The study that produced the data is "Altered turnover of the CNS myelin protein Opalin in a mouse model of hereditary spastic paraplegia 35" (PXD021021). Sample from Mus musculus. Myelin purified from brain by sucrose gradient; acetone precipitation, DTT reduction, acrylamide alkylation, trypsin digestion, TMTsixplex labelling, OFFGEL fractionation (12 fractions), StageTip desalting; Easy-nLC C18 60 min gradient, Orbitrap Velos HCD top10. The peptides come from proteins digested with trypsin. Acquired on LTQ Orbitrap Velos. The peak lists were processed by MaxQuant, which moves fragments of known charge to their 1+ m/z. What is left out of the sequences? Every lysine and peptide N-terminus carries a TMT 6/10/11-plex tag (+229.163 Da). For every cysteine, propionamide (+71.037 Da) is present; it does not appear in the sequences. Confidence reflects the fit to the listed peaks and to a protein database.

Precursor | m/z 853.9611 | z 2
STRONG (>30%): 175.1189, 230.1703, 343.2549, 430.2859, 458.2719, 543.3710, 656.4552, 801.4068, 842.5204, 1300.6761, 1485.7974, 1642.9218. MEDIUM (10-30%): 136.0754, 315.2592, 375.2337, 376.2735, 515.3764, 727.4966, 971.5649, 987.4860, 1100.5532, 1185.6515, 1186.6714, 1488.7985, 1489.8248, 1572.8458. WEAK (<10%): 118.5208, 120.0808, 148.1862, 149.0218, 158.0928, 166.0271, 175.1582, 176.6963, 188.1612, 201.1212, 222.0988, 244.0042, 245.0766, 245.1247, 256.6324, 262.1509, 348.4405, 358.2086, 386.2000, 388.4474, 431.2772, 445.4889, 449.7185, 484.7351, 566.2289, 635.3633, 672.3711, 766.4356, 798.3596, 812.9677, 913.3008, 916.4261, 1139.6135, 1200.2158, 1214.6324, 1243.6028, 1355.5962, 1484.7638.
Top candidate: LSLLADEVDM(+15.99)LSR (0.99)
Mass error: -2.7 ppm; Matched intensity: 59%; Backbone bonds with an ion: 11 of 12; Source protein: Myotubularin-related protein 10 (Mtmr10, Q7TPM9); Location: 678-690; Organism: Mus musculus; Measured neutral mass: 1705.908 Da; Order not fixed by the main ion series: V8-D9
Peak assignments: y1-NH3 at 158.0928, y1 at 175.1189, intact tag at 230.1703, y2-NH3 at 245.1247, y2 at 262.1509, a1 at 315.2592, b1 at 343.2549, y3-NH3 at 358.2086, y3 at 375.2337, b2 at 430.2859, y4-CH4SO at 458.2719, a3 at 515.3764, b3 at 543.3710, b4 at 656.4552, y6-CH4SO at 672.3711, b5 at 727.4966, y7-CH4SO at 801.4068, b6 at 842.5204, b7 at 971.5649, y10-CH4SO at 1100.5532, b9 at 1185.6515, y12-CH4SO at 1300.6761